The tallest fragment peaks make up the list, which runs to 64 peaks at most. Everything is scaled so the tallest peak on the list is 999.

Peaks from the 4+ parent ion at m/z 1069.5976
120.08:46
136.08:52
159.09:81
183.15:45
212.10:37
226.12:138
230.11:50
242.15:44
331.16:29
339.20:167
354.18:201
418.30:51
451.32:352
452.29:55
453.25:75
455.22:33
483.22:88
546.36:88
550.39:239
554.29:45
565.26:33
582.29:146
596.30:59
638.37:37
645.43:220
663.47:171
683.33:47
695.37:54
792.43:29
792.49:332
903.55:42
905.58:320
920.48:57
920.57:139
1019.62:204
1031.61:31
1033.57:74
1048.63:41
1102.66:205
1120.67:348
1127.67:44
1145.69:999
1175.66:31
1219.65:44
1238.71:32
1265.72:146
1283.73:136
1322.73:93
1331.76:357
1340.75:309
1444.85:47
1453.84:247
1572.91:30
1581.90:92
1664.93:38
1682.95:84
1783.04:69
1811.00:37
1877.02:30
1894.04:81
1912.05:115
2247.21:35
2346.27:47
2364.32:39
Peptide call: [TMTpro]-LQVFLNTYGIQTQTPQQVEPIQIWPQQELVK[TMTpro], probability 99%
Mods: a TMTpro tag on the N-terminus and a TMTpro tag on K31
Formula: C185[13C]14H314N44[15N]4O55
Monoisotopic mass: 4274.3600 Da
Matched intensity: 93%
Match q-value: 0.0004
Protein: Phosphorylase b kinase regulatory subunit (Phkb, Q5RKH5)
Position in protein: 506-536
Order taken from the database: P15-E19, P20-I21, Q27-E28
Fragment assignments:
y1: 451.32
y2: 550.39
y3: 663.47
y5: 920.57
y6: 1048.63
y7: 1145.69
y8: 1331.76
y9: 1444.85
y10: 1572.91
y12: 1783.04
b1: 418.30
b2: 546.36
b3: 645.43
b4: 792.49
b5: 905.58
b6: 1019.62
b7: 1120.67
b8: 1283.73
b9: 1340.75
b10: 1453.84
b11: 1581.90
b12: 1682.95
b13: 1811.00
b14: 1912.05
y5-NH3: 903.55
y6-NH3: 1031.61
y7-H2O: 1127.67
b7-H2O: 1102.66
b8-H2O: 1265.72
b9-H2O: 1322.73
b12-H2O: 1664.93
b14-H2O: 1894.04
b17-H2O: 2247.21
b18-H2O: 2346.27
internal QT-H2O: 212.10
internal PQ: 226.12
internal QT: 230.11
internal IQ: 242.15
internal TQT: 331.16
internal PIQ: 339.20
internal PQQ: 354.18
internal PIQI: 452.29
internal PQQV: 453.25
internal QTPQ: 455.22
internal PQQE: 483.22
internal PQQVE: 582.29
internal PQQEL: 596.30
internal PIQIW: 638.37
internal PQQELV: 695.37
imm F: 120.08
imm Y: 136.08
imm W: 159.09

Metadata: Sampled organism(s): Rattus norvegicus. Recorded for this sample: material: hippocampus; time: young adult (8 weeks old at start); tmt mix: ethanol gavage and water gavage rats; fraction: 18. Peptides were generated by digestion with trypsin. Acquisition was done on Q Exactive HF.